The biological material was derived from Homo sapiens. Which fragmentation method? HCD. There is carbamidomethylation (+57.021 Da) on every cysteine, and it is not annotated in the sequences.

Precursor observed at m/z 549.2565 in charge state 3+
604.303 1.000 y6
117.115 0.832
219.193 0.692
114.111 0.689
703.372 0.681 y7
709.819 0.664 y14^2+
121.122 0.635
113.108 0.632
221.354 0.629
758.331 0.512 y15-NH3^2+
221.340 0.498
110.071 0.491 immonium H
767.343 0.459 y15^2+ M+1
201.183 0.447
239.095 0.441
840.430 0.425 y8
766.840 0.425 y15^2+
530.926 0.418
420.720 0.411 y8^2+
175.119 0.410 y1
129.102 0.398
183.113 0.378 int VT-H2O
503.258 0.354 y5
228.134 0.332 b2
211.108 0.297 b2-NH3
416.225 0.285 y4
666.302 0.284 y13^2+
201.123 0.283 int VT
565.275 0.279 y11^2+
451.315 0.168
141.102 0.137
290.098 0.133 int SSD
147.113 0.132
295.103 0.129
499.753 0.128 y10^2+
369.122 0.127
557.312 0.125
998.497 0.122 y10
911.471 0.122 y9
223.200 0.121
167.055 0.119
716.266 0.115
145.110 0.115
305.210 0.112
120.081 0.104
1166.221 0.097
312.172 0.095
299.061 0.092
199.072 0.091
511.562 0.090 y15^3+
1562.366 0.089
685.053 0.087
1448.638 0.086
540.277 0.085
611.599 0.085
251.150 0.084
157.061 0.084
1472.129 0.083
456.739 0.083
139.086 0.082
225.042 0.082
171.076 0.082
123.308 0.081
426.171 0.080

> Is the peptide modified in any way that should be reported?
None.

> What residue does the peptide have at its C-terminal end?
Arginine (R)

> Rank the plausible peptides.
INSSDMSAHVTSPSGR [99%]